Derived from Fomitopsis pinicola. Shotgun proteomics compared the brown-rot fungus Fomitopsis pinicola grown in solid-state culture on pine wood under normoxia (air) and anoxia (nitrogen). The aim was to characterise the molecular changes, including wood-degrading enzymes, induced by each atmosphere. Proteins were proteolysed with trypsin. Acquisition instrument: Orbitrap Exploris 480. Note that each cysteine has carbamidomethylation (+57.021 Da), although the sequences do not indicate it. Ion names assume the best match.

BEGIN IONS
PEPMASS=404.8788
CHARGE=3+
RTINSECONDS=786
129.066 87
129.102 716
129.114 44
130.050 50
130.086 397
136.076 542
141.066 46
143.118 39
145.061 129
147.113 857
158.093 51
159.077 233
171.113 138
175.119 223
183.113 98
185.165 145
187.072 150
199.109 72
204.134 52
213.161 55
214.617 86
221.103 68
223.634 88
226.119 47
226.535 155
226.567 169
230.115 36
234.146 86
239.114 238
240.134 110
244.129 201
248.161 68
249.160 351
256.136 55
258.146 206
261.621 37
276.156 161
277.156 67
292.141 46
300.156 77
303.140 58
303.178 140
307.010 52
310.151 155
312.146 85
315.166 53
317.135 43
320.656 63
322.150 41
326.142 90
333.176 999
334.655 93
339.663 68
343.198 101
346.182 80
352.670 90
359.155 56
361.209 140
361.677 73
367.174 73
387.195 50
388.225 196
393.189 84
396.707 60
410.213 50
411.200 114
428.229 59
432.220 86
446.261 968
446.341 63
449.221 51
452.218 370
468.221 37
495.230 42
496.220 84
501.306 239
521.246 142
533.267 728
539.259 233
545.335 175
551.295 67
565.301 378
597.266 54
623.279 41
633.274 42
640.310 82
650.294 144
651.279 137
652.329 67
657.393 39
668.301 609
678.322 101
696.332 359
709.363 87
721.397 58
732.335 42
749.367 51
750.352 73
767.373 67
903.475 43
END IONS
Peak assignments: y3 (333.18); y4 (446.26); y1 (147.11); y1-H2O (129.10); b6 (668.30); y1-NH3 (130.09); b5 (539.26); y2-H2O (258.15); y5 (545.34); y2 (276.16); b3 (310.15); b6-H2O (650.29); b5-H2O (521.25); b6-NH3 (651.28); b4 (411.20); b6(2+) (334.66); b6-NH3(2+) (326.14); y4(2+) (223.63); b8-NH3(2+) (432.22); b4-H2O (393.19); a6 (640.31); internal-LGE (300.16); internal-HTQ (367.17); b7 (767.37); internal-TQE (359.16); y3-H2O (315.17); b7-H2O (749.37); b3-H2O (292.14); y8 (903.48); b5-NH3(2+) (261.62); internal-THTQ (468.22)
Top hit: ATHTQEVLGEK (0.99)
Chemical formula: C51H85N15O19
Monoisotopic mass: 1211.6146 Da
Intensity explained: 46%
Cleavages seen: 8 of 10
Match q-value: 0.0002
Observed mass: 1211.615 Da
Order not fixed by the main ion series: A1-H3